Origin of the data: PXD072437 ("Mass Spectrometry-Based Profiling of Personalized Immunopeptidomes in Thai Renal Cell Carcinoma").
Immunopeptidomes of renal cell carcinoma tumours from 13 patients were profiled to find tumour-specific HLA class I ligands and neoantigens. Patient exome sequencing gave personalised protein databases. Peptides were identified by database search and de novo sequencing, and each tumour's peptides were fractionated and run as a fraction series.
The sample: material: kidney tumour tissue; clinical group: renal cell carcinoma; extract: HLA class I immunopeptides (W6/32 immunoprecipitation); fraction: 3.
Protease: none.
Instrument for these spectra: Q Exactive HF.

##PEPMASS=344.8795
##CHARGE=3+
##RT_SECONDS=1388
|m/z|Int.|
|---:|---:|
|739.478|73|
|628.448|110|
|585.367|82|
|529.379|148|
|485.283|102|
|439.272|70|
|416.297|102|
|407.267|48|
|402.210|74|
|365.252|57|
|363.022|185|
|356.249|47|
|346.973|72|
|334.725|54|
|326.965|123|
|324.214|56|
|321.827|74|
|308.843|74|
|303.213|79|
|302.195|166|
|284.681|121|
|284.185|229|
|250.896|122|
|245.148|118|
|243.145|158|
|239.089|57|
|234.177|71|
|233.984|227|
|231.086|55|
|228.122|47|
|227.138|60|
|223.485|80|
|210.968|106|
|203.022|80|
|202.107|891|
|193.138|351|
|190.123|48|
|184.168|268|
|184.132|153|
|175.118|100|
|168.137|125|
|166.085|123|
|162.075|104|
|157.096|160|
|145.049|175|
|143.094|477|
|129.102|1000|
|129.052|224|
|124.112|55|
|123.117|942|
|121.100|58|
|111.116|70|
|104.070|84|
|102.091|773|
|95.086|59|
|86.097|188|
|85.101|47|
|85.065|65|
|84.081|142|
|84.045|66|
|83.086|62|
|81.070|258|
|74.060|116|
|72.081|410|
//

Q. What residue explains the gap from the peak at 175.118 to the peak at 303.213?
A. For a gap of 128.095, the match is lysine (K), with residue mass 128.095.

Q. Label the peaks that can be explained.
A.
y1	175.118
y2	303.213
y3	416.297
y4	529.379
y5	628.448
y6++	365.252
b2	157.096
y6-H2O++	356.249
a2	129.102
imm(V)	72.081
imm(T)	74.060
imm(K-NH3)	84.081
imm(L/I)	86.097

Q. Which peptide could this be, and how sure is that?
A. GVM(+15.99)TVLIKR, probability 0.99

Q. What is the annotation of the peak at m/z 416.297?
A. The peak at m/z 416.297 belongs to y3, i.e. the last 3 residues (IKR), charge 1+.

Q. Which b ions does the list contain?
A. b2.

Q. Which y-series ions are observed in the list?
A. y1, y2, y3, y4, y5 and y6.

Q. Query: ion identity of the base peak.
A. m/z 129.102 = a2; the first 2 residues (GV), charge 1+, minus CO.